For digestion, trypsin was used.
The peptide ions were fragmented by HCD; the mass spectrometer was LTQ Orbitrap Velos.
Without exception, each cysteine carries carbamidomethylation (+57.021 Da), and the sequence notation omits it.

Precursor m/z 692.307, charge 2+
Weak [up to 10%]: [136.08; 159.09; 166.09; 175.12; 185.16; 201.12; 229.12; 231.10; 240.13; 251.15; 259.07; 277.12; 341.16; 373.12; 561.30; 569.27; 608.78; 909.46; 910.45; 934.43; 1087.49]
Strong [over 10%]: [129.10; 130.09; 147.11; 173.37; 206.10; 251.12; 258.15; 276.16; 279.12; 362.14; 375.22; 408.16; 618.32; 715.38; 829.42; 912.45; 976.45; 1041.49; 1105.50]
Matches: {"MFEM(ox)NPGWVEK": 0.99}
Modified residues: oxidation on M4
Formula: C62H90N14O18S2
Theoretical neutral mass: 1382.5999 Da
Explained intensity: 76%
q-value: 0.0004
Marked peaks:
ion	m/z
y1-18	129.10
y1-17	130.09
y1	147.11
W immonium	159.09
int. VE-28	201.12
int. VE	229.12
a2	251.12
y2-18	258.15
y2	276.16
int. FE	277.12
b2	279.12
int. PGW	341.16
y3	375.22
b3	408.16
y4	561.30
int. PGWVE	569.27
y5	618.32
y6	715.38
y7	829.42
y8-64	912.45
y8	976.45
y9-64	1041.49
y9-18	1087.49
y9	1105.50